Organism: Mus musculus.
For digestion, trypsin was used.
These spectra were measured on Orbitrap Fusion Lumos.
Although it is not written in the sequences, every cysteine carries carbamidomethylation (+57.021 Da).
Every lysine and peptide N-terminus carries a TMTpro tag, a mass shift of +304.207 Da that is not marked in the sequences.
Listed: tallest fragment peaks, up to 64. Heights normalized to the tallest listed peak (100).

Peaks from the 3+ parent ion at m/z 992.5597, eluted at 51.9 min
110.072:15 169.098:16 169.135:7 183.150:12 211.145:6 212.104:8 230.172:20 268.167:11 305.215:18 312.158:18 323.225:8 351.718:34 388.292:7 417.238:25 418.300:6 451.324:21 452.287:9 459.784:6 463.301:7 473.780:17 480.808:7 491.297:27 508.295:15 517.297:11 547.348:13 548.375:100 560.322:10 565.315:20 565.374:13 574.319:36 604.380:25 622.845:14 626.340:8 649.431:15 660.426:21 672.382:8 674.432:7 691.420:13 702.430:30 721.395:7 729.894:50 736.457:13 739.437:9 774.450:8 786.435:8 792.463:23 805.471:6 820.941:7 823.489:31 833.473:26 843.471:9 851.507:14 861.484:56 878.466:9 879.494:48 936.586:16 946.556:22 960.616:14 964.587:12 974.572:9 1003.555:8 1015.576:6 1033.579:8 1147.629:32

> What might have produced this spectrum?
* FLHMLSNPVDLSNPAVISSTPK 99%

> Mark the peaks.
  110.072 imm(H)
  169.098 internal-PA
  212.104 internal-NP
  268.167 internal-PAV
  305.215 cleaved tag
  312.158 internal-PVD
  351.718 b3 2+
  417.238 b4 2+
  451.324 y1
  452.287 b1
  459.784 y6-H2O 2+
  473.780 b5 2+
  508.295 b6-H2O 2+
  517.297 b6 2+
  548.375 y2
  565.315 b7-H2O 2+
  565.374 b2
  574.319 b7 2+
  622.845 b8 2+
  649.431 y3
  672.382 b9 2+
  674.432 a3
  702.430 b3
  729.894 b10 2+
  736.457 y4
  786.435 b11 2+
  805.471 y5-H2O
  820.941 b12-H2O 2+
  823.489 y5
  833.473 b4
  878.466 b13-NH3 2+
  946.556 b5
  1033.579 b6
  1147.629 b7

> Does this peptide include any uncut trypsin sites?
There are none.